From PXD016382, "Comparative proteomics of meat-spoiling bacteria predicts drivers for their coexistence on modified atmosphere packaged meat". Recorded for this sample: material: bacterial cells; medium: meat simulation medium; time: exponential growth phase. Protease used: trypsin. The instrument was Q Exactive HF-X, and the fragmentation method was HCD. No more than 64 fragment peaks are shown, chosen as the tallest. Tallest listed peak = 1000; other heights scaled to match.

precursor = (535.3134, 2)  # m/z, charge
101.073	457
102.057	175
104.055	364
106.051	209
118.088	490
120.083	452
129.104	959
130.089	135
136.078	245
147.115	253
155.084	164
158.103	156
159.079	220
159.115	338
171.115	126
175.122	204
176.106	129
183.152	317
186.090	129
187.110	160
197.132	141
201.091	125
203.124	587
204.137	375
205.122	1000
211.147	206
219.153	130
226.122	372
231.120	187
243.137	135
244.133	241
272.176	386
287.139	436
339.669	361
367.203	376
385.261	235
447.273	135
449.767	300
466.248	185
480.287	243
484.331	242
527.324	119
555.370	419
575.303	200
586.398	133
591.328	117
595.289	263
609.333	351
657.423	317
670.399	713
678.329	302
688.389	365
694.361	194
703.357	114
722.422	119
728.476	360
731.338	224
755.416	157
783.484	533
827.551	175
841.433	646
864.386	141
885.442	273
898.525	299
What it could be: {"TGQLDAVIPR": "99%"}
Modifications: none
Formula: C46H80N14O15
Bond coverage: 8 of 9
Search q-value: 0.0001
Source protein: Acetyl-coenzyme A carboxylase carboxyl transferase subunit beta (accD, A0A2X0QC85)
Neutral mass: 1068.612 Da
Residues whose order the peaks leave open: T1-G2
Peak identities: 670.399 = y6 | 783.484 = y7 | 101.073 = imm. Q | 287.139 = b3 | 555.370 = y5 | 272.176 = y2 | 484.331 = y4 | 385.261 = y3 | 159.079 = b2 | 175.122 = y1 | 447.273 = y8-H2O++
Further peaks fit a co-eluting peptide: GSVVAAGAVVIK/2 at m/z 535.84, with 147.115 = y1 | 244.133 = b3 | 586.398 = y6 | 728.476 = y8 | 827.551 = y9